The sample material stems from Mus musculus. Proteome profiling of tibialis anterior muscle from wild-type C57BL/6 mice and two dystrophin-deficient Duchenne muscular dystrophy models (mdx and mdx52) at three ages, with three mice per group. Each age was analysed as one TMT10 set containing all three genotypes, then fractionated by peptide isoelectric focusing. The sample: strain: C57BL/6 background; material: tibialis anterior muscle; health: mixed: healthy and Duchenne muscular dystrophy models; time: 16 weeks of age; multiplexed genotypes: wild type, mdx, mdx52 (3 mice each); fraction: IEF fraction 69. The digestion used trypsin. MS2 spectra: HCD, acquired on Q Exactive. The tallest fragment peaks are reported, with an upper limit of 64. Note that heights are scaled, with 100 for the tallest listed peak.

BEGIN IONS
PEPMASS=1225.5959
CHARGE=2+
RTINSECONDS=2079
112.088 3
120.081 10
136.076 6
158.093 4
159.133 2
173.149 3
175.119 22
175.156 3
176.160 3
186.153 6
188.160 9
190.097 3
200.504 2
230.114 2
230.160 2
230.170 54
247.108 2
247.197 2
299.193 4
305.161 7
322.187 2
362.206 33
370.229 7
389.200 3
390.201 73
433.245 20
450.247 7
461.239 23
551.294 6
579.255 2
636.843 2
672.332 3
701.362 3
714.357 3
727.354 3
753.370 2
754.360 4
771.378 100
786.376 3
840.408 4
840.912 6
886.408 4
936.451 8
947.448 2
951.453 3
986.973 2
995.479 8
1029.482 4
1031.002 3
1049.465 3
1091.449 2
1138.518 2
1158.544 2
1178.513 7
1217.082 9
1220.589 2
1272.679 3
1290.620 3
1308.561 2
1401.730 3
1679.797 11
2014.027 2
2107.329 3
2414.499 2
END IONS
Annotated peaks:
immonium R-NH3: 112.09
immonium F: 120.08
immonium Y: 136.08
y1-NH3: 158.09
y1: 175.12
int(TGA): 230.11
whole tag: 230.17
y2-NH3: 305.16
y2: 322.19
a1: 362.21
b1: 390.20
a2: 433.25
y4: 450.25
b2: 461.24
y5: 551.29
b4: 672.33
b8^2: 701.36
y6: 714.36
y7-H2O: 753.37
y7-NH3: 754.36
y7: 771.38
b5: 786.38
b10^2: 840.41
b10^2 13C: 840.91
y8: 886.41
y15-NH3^2: 986.97
y15^2: 995.48
b14^2: 1029.48
y16^2: 1031.00
y9: 1049.47
y10: 1178.51
parent-NH3^2: 1217.08
b7: 1272.68
b8: 1401.73
b10: 1679.80
Rank 1: (tmt)-C(cam)APNNK(tmt)EEYN(deam)GYTGAFR (0.99)
Formula: C101[13C]8H162N26[15N]2O34S | Mass error: +1.4 ppm | Explained intensity: 83% | Bond coverage: 14 of 16 | Measured neutral mass: 2449.177 Da | Residues the ladder does not order: P3-N4, K6-E7